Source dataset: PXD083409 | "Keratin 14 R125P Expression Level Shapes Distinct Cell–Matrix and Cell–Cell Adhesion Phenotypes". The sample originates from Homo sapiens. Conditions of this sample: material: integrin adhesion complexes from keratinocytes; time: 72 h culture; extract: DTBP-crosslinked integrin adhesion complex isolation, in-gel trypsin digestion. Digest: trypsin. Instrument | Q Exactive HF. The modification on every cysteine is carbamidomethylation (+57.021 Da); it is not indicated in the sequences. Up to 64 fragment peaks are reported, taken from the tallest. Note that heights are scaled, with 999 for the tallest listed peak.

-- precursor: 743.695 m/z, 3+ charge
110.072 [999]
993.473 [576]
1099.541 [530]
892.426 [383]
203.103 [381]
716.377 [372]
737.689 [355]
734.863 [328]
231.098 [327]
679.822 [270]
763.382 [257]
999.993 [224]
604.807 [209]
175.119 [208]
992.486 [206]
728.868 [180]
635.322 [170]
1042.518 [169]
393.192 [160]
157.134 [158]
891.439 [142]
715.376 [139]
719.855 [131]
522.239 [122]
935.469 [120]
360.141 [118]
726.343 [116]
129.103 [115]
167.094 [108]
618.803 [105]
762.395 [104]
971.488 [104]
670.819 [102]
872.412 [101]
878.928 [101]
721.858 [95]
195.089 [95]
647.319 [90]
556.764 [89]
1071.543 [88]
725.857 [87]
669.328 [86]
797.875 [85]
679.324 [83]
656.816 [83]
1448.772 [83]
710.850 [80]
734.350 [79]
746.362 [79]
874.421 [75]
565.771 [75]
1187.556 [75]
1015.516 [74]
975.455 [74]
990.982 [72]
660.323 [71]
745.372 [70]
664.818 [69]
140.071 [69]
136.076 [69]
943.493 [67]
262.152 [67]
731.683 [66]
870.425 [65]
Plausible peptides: {"TEELNREVAGHTEQLQ(+0.98)MSR": "near certain, 99%"}
PTMs: deamidation on Q16
Chemical formula: C90H149N29O35S
Theoretical neutral mass: 2228.0492 Da
Cleavages seen: 15 of 18
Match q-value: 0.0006
Source protein: Keratin, type I cytoskeletal 19 (KRT19, P08727)
Neutral mass: 2228.063 Da
Order taken from the database: T1-E2, N5-E7
Peak identities: 110.072 -> Imm-H, 167.094 -> internal GH-28, 175.119 -> y1, 195.089 -> internal GH, 203.103 -> a2, 231.098 -> b2, 262.152 -> y2, 360.141 -> b3, 393.192 -> y3, 522.239 -> y4, 556.764 -> y9-18^2+, 565.771 -> y9^2+, 618.803 -> b11^2+, 635.322 -> y5, 660.323 -> b12-18^2+, 669.328 -> b12^2+, 670.819 -> y12-17^2+, 679.324 -> y12^2+, 726.343 -> b6-17, 737.689 -> p-18^3+, 745.372 -> y6-18, 746.362 -> y6-17, 763.382 -> y6, 797.875 -> b14^2+, 870.425 -> y15-17^2+, 872.412 -> b7, 874.421 -> y7-18, 878.928 -> y15^2+, 892.426 -> y7, 935.469 -> y16^2+, 943.493 -> a8, 971.488 -> b8, 975.455 -> y8-18, 990.982 -> y17-18^2+, 993.473 -> y8, 999.993 -> y17^2+, 1042.518 -> b9, 1071.543 -> a10, 1099.541 -> b10, 1187.556 -> y10